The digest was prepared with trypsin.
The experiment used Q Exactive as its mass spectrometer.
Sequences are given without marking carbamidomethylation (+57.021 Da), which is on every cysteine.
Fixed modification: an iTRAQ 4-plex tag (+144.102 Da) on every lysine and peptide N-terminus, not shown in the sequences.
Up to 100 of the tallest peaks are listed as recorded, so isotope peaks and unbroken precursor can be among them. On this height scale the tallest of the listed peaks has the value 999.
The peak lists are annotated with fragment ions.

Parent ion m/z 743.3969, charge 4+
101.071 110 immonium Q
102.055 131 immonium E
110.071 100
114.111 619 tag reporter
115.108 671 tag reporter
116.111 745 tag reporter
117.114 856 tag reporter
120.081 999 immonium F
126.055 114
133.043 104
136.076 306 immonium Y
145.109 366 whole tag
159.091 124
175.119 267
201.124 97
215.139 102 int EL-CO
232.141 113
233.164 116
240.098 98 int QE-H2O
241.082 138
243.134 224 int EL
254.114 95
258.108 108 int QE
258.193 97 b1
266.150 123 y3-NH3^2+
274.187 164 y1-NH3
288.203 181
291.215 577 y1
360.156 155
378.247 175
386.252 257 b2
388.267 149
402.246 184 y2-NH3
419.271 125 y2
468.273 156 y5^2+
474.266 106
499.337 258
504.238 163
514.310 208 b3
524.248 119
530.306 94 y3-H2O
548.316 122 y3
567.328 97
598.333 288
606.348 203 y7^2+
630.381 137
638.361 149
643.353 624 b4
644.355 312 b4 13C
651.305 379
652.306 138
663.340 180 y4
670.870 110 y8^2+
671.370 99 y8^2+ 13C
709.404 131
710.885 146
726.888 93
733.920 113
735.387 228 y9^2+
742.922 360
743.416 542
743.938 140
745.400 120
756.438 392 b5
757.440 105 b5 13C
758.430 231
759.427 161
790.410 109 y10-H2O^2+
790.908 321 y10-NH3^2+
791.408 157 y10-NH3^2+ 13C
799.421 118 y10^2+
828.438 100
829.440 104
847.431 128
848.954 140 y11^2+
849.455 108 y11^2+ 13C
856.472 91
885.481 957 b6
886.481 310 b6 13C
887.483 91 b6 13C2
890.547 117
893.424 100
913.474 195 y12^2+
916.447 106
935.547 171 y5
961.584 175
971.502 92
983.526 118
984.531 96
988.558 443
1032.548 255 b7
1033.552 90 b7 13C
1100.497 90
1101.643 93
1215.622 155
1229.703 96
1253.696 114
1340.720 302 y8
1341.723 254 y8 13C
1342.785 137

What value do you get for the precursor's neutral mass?
2969.558 Da, i.e. (m/z − 1.00728) × 4.

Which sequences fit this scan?
LQQELEFLEVQEEYIKDEQK
Conf.: 99%